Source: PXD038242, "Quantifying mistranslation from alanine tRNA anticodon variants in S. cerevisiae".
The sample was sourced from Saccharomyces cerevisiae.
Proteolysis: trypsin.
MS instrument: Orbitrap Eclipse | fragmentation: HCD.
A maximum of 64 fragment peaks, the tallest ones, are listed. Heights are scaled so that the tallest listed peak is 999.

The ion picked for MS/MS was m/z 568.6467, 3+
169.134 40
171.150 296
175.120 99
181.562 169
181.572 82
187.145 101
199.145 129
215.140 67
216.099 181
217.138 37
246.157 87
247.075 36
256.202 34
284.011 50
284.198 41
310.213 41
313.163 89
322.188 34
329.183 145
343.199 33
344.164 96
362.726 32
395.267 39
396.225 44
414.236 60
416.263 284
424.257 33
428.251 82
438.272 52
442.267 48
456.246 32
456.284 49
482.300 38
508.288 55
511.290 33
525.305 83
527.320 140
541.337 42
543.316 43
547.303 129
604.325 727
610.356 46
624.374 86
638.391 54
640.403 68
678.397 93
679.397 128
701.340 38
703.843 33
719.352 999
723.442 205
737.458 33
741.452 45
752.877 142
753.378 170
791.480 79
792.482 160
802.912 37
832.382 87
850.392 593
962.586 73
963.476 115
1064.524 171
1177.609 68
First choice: VVSQLLTLMDGMK[+42.0106]AR (0.99)
Mods: acetylation on K13; Chemical formula: C73H130N20O22S2; Theoretical neutral mass: 1702.9110 Da; Precursor error: +4.3 ppm; Explained intensity: 68%; Backbone bonds with an ion: 12 of 14; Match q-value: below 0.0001; Protein's organism: Saccharomyces cerevisiae; Observed mass: 1702.918 Da
Ion assignments: 171.15: a2, 175.12: y1, 187.15: LT-CO internal, 199.15: b2, 215.14: LT internal, 216.10: SQ internal, 246.16: y2, 247.08: MD internal, 329.18: SQL internal, 396.23: b4-H2O, 414.24: b4, 416.26: y3, 428.25: VSQL internal, 442.27: SQLL internal, 456.28: QLLT internal, 527.32: b5, 547.30: y4, 604.33: y5, 640.40: b6, 701.34: y6-H2O, 719.35: y6, 723.44: b7-H2O, 741.45: b7, 832.38: y7-H2O, 850.39: y7, 963.48: y8, 1064.52: y9, 1177.61: y10